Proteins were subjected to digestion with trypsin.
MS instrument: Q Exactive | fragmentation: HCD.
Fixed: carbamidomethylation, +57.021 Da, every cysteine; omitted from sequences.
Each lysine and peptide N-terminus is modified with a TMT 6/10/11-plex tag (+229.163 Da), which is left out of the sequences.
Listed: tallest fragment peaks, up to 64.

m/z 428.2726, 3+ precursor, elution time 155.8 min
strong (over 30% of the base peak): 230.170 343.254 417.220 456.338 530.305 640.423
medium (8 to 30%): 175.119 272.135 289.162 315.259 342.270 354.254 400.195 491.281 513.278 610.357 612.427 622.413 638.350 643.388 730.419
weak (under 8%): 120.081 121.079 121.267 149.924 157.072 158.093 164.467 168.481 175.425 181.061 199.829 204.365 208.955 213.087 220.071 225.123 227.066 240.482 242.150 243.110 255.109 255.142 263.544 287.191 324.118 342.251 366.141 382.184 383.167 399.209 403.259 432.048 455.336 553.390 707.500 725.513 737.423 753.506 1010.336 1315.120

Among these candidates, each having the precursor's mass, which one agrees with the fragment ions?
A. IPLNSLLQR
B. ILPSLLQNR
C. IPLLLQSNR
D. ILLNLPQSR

Choice B (ILPSLLQNR).

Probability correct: 99%
Interpreted peaks:
m/z 175.119: y1+
m/z 289.162: y2+
m/z 417.220: y3+
m/z 530.305: y4+
m/z 643.388: y5+
m/z 730.419: y6+
m/z 343.254: b1+
m/z 456.338: b2+
m/z 553.390: b3+
m/z 640.423: b4+
m/z 753.506: b5+
m/z 158.093: y1-NH3+
m/z 272.135: y2-NH3+
m/z 399.209: y3-H2O+
m/z 400.195: y3-NH3+
m/z 513.278: y4-NH3+
m/z 622.413: b4-H2O+
m/z 315.259: a1+
m/z 612.427: a4+
m/z 725.513: a5+
m/z 242.150: int LQ
m/z 243.110: int QN
m/z 230.170: cleaved tag